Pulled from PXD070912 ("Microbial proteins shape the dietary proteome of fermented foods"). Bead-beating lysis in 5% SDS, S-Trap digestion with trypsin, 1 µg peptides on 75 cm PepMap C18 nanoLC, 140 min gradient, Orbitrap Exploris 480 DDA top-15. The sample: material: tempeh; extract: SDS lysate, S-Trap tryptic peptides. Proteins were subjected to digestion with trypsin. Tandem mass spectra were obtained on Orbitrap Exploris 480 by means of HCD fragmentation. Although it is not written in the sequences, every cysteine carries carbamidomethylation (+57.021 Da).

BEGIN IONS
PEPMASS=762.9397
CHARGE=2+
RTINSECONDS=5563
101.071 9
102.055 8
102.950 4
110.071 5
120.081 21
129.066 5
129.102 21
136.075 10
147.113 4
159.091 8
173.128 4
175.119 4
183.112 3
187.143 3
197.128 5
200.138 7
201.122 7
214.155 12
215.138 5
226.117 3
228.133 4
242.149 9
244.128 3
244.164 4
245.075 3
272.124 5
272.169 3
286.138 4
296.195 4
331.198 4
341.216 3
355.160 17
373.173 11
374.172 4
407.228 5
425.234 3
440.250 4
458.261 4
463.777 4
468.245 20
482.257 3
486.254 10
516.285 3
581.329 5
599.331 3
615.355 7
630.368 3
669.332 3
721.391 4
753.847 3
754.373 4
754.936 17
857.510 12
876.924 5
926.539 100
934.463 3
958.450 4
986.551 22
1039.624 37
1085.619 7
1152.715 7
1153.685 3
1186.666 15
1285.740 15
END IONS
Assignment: GDVTILPTLVINNR 99%
PTMs: none; Calculated monoisotopic mass: 1523.8671 Da; Precursor mass error: -1.5 ppm; Explained intensity: 50%; Backbone bonds with an ion: 7 of 13; Precursor neutral mass: 1523.865 Da; Residues whose order the peaks leave open: G1-V3, P7-L9, I11-N13
Fragment ions: 173.128 internal VT-CO; 175.119 y1; 183.112 internal VT-H2O; 187.143 internal TI-CO; 197.128 internal TI-H2O; 200.138 internal IN-CO; 201.122 internal VT; 215.138 internal TI; 228.133 internal IN; 244.128 a3; 272.124 b3; 355.160 b4-H2O; 373.173 b4; 458.261 a5; 463.777 y8^2+; 468.245 b5-H2O; 486.254 b5; 516.285 y4; 581.329 b6-H2O; 599.331 b6; 615.355 y5; 926.539 y8; 1039.624 y9; 1152.715 y10